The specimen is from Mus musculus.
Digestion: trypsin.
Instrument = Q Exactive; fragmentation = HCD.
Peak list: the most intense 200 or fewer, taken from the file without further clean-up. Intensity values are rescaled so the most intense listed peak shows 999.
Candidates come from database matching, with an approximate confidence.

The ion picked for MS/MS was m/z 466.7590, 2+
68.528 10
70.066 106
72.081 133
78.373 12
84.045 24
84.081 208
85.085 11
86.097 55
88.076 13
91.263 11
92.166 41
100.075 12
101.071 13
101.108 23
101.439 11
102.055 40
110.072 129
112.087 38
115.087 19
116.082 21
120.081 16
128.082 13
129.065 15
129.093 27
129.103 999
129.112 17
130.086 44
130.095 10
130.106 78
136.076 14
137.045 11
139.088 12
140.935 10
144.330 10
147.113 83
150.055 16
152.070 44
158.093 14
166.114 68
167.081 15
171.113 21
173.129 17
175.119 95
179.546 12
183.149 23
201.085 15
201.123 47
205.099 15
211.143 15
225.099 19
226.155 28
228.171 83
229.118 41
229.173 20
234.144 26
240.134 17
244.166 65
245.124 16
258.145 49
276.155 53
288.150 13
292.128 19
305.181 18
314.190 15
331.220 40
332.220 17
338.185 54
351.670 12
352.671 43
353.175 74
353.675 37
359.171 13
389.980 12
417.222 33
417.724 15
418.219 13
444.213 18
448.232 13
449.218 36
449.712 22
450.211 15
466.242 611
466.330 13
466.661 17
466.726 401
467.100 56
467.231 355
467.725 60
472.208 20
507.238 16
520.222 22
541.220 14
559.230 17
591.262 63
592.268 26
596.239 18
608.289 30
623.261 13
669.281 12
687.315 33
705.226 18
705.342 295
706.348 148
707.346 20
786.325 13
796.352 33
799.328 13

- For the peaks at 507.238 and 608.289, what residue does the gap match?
  A gap of 101.051 fits threonine (T), residue mass 101.048.

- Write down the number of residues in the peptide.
  9 residues in total.

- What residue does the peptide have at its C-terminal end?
  The residue is lysine (K).

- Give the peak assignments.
  y1 = 147.11 | y2 = 234.14 | y3 = 305.18 | y5 = 507.24 | y6 = 608.29 | y7 = 705.34 | y7++ = 353.18 | y8++ = 417.22 | b2 = 228.17 | y1-H2O = 129.10 | y1-NH3 = 130.09 | y6-NH3 = 591.26 | b2-NH3 = 211.14 | P immonium = 70.07 | V immonium = 72.08 | K-NH3 immonium = 84.08 | K immonium = 101.11 | K-NH3 immonium isotope = 85.09 | b2 isotope = 229.17 | y7++ isotope = 353.68 | y8++ isotope = 417.72 | y6-NH3 isotope = 592.27 | y7 isotope = 706.35 | y7 2nd isotope = 707.35

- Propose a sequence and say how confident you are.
  * VKPTSDASK, probability 0.99